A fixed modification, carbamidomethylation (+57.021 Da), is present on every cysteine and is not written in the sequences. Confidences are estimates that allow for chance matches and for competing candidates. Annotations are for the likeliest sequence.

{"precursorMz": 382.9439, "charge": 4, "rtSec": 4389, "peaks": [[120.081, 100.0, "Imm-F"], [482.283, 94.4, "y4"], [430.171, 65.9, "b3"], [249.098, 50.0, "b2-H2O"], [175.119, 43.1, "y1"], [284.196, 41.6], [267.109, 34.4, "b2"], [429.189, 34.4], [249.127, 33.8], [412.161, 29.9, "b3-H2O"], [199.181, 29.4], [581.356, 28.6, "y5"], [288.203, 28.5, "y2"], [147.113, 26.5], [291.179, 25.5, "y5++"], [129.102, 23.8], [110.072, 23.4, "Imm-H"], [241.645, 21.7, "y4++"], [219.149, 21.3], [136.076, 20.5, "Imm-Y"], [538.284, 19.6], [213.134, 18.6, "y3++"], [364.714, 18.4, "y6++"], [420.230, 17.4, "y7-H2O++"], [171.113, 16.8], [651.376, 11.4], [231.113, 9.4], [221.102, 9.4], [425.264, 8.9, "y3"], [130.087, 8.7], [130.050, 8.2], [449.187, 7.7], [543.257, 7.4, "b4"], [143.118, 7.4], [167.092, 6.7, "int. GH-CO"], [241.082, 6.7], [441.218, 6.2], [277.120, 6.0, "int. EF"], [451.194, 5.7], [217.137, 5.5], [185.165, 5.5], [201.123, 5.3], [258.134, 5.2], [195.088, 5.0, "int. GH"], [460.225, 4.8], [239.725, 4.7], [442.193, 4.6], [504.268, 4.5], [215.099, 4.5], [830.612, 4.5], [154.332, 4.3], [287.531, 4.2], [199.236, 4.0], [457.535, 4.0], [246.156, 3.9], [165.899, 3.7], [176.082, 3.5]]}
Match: EHYIEEFVGHLR
How sure: high
Chemical formula: C70H101N19O20
Intensity explained: 62%
Source protein: GTP pyrophosphokinase (relA, P0AG22)
Position in protein: 226-237

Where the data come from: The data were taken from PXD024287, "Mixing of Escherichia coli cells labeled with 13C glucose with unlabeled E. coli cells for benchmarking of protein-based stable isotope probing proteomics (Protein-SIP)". Sample from Escherichia coli. Digestion protease: trypsin. Instrument: Q Exactive Plus, HCD.